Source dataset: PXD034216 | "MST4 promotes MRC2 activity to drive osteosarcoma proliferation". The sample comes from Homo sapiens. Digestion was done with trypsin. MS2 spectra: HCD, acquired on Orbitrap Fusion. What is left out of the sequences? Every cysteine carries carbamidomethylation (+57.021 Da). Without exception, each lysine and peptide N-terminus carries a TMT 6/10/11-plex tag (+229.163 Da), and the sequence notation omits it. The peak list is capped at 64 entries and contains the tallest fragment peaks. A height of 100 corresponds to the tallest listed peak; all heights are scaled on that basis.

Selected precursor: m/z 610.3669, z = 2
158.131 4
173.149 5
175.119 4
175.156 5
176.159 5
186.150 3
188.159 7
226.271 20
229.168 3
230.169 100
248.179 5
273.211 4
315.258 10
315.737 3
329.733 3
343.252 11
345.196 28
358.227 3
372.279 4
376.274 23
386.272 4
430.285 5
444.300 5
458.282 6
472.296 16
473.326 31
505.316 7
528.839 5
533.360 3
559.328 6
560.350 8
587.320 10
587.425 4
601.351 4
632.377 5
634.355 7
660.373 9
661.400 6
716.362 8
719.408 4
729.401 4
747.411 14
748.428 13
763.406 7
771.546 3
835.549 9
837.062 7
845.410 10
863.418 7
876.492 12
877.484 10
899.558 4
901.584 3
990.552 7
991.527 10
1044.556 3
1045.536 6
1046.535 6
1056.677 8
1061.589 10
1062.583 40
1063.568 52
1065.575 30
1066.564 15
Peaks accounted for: 376.274 = y1 +K, 473.326 = y2 +P, 560.350 = y3 +S, 661.400 = y4 +T, 748.428 = y5 +S, 877.484 = y6 +E, 343.252 = b1 +L, 472.296 = b2 +E, 559.328 = b3 +S, 660.373 = b4 +T, 747.411 = b5 +S, 729.401 = b5-H2O, 315.258 = a1, 444.300 = a2, 632.377 = a4, 719.408 = a5, 230.169 = tag ion
Best hit: LESTSPK - 50%; alternatively IESTSPK - 50%
Measured neutral mass: 1218.719 Da